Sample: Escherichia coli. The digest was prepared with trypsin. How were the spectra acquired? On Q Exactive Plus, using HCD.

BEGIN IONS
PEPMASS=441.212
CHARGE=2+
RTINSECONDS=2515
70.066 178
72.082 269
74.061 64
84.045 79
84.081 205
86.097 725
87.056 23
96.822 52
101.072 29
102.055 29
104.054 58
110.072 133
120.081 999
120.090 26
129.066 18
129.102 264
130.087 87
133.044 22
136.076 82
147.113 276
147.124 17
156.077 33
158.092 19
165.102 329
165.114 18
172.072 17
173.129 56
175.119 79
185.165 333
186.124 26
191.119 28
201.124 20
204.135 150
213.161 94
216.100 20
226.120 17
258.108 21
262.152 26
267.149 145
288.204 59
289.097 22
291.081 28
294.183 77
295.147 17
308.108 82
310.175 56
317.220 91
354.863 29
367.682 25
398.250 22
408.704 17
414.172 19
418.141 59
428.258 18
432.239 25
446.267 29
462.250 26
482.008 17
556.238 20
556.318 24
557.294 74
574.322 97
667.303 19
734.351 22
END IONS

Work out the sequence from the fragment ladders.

Neutral precursor mass: 880.409 Da, from m/z 441.212 at charge 2+.

y ions read from the C-terminal end; the starting point is water plus a proton (19.018):
y1 147.113: +128.095 = K
y2 204.135: +57.022 = G
y3 317.220: +113.085 = L/I
y4 446.267: +129.047 = E
y5 574.322: +128.055 = Q
y6 734.351: +160.029 = C(+57.02)
Step from the final y ion to the whole peptide (MH+): 147.07 = F

It matches FC[Carbamidomethyl]QELGK, which is 880.411 Da by calculation. The ladders do not distinguish L from I.

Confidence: secure, 99%
Annotated peaks: 84.045 = E-H2O immonium, 84.081 = K-NH3 immonium, 86.097 = L/I immonium, 101.072 = Q immonium, 102.055 = E immonium, 120.081 = F immonium, 129.102 = y1-H2O, 130.087 = y1-NH3, 133.044 = C(cam) immonium, 147.113 = y1, 186.124 = y2-H2O, 204.135 = y2, 258.108 = QE internal, 289.097 = C[Carbamidomethyl]Q internal, 308.108 = b2, 317.220 = y3, 367.682 = y6++, 418.141 = C[Carbamidomethyl]QE internal, 428.258 = y4-H2O, 446.267 = y4, 556.318 = y5-H2O, 557.294 = y5-NH3, 574.322 = y5, 734.351 = y6